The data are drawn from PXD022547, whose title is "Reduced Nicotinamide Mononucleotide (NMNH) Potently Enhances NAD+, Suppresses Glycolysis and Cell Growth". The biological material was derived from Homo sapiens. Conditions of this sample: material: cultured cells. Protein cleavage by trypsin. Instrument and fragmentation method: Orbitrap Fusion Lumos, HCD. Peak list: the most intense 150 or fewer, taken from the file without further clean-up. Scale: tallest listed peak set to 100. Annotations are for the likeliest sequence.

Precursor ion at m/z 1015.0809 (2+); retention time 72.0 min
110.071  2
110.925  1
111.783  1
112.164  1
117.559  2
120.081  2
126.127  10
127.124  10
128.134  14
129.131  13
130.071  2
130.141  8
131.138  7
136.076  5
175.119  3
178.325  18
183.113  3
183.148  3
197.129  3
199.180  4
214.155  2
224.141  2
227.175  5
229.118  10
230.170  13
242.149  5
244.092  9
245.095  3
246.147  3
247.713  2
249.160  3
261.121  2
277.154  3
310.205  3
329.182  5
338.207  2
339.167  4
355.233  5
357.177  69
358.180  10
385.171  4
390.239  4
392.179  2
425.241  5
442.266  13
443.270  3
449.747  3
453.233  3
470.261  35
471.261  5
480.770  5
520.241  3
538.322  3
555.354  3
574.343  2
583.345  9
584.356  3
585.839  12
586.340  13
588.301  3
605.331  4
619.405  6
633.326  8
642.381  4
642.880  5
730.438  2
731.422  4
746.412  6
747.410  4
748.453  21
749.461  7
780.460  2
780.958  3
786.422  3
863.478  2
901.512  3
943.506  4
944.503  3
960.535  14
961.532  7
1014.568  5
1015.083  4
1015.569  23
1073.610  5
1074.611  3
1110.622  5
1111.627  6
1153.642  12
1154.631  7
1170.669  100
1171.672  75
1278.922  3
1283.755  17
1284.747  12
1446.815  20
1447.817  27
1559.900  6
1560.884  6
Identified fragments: 175.119 (y1+); 619.405 (y3+); 748.453 (y4+); 863.478 (y5+); 960.535 (y6+); 1073.610 (y7+); 1170.669 (y8+); 585.839 (y8++); 1283.755 (y9+); 642.381 (y9++); 1446.815 (y10+); 1559.900 (y11+); 780.460 (y11++); 229.118 (b2+); 357.177 (b3+); 470.261 (b4+); 583.345 (b5+); 746.412 (b6+); 730.438 (y4-H2O+); 731.422 (y4-NH3+); 943.506 (y6-NH3+); 1153.642 (y8-NH3+); 339.167 (b3-H2O+); 453.233 (b4-NH3+); 329.182 (a3+); 442.266 (a4+); 555.354 (a5+); 1015.083 (p++); 199.180 (internal LI-CO); 214.155 (internal QL-CO); 227.175 (internal LI); 242.149 (internal QL); 244.092 (internal DQ); 249.160 (internal IY-CO); 277.154 (internal IY); 355.233 (internal QLI); 390.239 (internal LIY); 574.343 (internal EK[TMT6plex]S); 786.422 (internal PDEK[TMT6plex]S); 136.076 (Y immonium); 230.170 (cleaved tag); 126.127 (tag reporter); 127.124 (tag reporter); 128.134 (tag reporter); 129.131 (tag reporter); 130.141 (tag reporter); 131.138 (tag reporter); 245.095 (internal DQ M+1); 358.180 (b3+ M+1); 443.270 (a4+ M+1); 471.261 (b4+ M+1); 586.340 (y8++ M+1); 642.880 (y9++ M+1); 747.410 (b6+ M+1); 749.461 (y4+ M+1); 780.958 (y11++ M+1); 944.503 (y6-NH3+ M+1); 961.532 (y6+ M+1); 1074.611 (y7+ M+1); 1171.672 (y8+ M+1); 1284.747 (y9+ M+1); 1447.817 (y10+ M+1)
Likeliest peptide: LDQLIYIPLPDEK[TMT6plex]SR (high)
Mods: a TMT 6/10/11-plex tag on K13
Formula: C90[13C]4H154N21[15N]O27
Monoisotopic mass: 2028.1458 Da
Error: +0.7 ppm
Bond coverage: 12 of 14
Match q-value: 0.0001
Protein: Transitional endoplasmic reticulum ATPase (VCP, P55072)
Species: Homo sapiens
Neutral mass: 2028.147 Da
Order taken from the database: L1-D2, K13-S14